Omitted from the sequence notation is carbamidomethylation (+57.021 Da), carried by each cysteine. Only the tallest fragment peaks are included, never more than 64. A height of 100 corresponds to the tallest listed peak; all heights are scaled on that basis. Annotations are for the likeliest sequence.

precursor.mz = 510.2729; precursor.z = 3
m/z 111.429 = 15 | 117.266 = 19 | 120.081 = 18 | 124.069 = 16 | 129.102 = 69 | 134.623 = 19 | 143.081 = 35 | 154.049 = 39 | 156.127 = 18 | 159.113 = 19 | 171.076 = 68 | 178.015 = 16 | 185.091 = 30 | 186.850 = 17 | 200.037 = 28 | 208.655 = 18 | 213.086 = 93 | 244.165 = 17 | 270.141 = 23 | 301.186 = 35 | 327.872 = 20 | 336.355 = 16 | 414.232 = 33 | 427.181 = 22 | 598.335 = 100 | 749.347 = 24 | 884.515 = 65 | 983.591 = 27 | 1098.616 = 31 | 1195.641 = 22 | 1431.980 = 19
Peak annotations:
| m/z | ion |
|---|---|
| 244.165 | y2 +PK |
| 301.186 | y3 +G |
| 884.515 | y8 |
| 983.591 | y9 +V |
| 1098.616 | y10 +D |
| 598.335 | y11++ +P |
| 129.102 | y1-H2O |
| 159.113 | a2 |
| 427.181 | int. PDVD |
Peptide matches:
#1 VSM[Oxidation]PDVDLNLKGPK (0.90)
Mods: oxidation on M3
Molecular formula: C66H113N17O22S
Calculated monoisotopic mass: 1527.7967 Da
Error: +0.1 ppm
Share of listed intensity explained: 39%
Cleavages seen: 6 of 13
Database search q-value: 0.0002
From protein: Neuroblast differentiation-associated protein AHNAK (AHNAK, Q09666)
Location: 1781-1794

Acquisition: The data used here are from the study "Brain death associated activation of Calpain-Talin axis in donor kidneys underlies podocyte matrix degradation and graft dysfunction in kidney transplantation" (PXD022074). The specimen is from Homo sapiens. Recorded for this sample: run type: fraction series; material: kidney cortex biopsy, pooled; fraction: gel slice 03. The digestion used trypsin. Instrument: Q Exactive HF.